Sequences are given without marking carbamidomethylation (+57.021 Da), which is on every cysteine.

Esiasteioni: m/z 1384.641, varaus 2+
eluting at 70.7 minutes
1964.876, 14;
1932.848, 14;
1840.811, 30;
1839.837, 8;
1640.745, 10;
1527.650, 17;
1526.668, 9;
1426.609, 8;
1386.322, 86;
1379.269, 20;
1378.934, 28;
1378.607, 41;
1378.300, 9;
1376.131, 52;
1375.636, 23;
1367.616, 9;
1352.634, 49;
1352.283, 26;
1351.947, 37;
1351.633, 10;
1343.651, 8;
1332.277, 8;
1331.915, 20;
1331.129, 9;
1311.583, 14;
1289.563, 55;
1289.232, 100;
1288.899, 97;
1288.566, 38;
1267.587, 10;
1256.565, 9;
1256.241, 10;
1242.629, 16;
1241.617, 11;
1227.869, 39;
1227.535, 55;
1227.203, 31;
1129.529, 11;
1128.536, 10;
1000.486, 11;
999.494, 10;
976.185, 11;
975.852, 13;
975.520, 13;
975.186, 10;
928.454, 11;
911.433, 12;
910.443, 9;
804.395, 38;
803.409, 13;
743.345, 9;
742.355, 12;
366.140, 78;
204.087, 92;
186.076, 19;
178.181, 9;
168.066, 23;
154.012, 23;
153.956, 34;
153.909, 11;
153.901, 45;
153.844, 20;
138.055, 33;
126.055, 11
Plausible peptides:
1. AYHEQLSVAEITN(deam)ACFEPANQ(deam)M(ox)VK: 70%
2. AYHEQLSVAEITN(deam)ACFEPAN(deam)QM(ox)VK: 15%
Ions assigned under the best match: y7 804.40, y11 1311.58, y12 1426.61, y13 1527.65, y14 1640.75, y16 1840.81, y22^2+ 1267.59, b6 742.36, b8 928.45, b9 999.49, b10 1128.54, b11 1241.62, b17 1964.88, b8-18 910.44, b8-17 911.43, parent-64^2+ 1352.63, parent-18^2+ 1375.64, parent-17^2+ 1376.13, b11 13C 1242.63

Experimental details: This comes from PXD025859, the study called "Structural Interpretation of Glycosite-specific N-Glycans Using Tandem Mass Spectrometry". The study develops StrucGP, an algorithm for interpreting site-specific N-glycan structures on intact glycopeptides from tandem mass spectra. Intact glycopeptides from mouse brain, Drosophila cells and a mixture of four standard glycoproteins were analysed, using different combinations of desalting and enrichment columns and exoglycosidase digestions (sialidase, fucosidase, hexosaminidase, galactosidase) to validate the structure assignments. For digestion, trypsin was used. Spectra were recorded on Orbitrap Fusion Lumos using HCD fragmentation.